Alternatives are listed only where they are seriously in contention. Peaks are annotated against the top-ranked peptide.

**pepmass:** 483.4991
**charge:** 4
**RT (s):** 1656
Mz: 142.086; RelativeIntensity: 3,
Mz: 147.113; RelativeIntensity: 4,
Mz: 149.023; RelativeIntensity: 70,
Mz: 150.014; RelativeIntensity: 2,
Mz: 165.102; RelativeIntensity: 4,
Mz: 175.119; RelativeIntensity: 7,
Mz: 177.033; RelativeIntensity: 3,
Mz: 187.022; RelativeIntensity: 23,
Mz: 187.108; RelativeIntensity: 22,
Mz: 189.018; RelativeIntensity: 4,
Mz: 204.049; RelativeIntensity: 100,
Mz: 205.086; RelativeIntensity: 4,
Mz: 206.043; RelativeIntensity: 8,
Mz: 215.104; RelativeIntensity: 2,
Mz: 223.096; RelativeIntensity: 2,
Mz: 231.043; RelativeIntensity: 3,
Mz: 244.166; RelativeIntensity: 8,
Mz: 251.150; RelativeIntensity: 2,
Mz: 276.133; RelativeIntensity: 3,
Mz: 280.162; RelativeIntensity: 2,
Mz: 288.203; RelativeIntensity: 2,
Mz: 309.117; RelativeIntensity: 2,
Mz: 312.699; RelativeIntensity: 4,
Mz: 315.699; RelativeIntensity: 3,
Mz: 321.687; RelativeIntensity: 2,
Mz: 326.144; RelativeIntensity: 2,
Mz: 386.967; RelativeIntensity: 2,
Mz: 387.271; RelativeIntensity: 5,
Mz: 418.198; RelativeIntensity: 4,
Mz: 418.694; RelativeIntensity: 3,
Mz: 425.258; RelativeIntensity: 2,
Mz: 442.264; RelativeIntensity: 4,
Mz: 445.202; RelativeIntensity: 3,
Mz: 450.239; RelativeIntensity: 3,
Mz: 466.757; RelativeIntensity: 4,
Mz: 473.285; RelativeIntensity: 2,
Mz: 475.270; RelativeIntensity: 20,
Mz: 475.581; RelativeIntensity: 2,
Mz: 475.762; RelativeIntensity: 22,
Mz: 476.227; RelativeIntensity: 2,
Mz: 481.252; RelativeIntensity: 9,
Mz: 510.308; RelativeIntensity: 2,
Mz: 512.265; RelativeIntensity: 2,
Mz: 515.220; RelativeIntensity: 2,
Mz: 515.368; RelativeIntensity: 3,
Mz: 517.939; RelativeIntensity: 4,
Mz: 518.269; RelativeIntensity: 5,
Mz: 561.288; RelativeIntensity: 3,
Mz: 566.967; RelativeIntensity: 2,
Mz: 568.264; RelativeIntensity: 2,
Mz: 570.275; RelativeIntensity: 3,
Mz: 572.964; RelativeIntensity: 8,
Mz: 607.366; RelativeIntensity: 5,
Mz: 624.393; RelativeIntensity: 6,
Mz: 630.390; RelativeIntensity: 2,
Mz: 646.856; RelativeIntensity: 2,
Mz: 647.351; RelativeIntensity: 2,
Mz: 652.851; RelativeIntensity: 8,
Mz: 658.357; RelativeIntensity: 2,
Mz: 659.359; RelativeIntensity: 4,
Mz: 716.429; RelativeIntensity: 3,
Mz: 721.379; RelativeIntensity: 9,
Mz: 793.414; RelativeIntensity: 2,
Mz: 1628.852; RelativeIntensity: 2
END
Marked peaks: 175.119 (y1), 187.108 (a2), 215.104 (b2), 288.203 (y2), 315.699 (y5^2), 387.271 (y3), 481.252 (y12^3), 515.368 (y4), 572.964 (y14^3), 630.390 (y5), 652.851 (y11^2), 721.379 (y12^2)
Peptide: DVFQHSQSRTDDKVIR [0.99]
Molecular formula: C81H131N27O28
Intensity explained: 17%
From protein: Constitutive coactivator of PPAR-gamma-like protein 1 (FAM120A, Q6A0A9)

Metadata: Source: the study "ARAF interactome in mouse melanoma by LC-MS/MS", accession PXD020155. Species: Mus musculus. The sample: strain: NRAS-mutated mouse melanoma cells; material: cultured melanoma cells; medium: HAM F-12 with 10% fetal bovine serum; extract: anti-ARAF immunoprecipitation, on-bead tryptic digest. Proteins were cut into peptides with trypsin. The mass spectrometer used was Q Exactive HF-X, with HCD as the fragmentation method.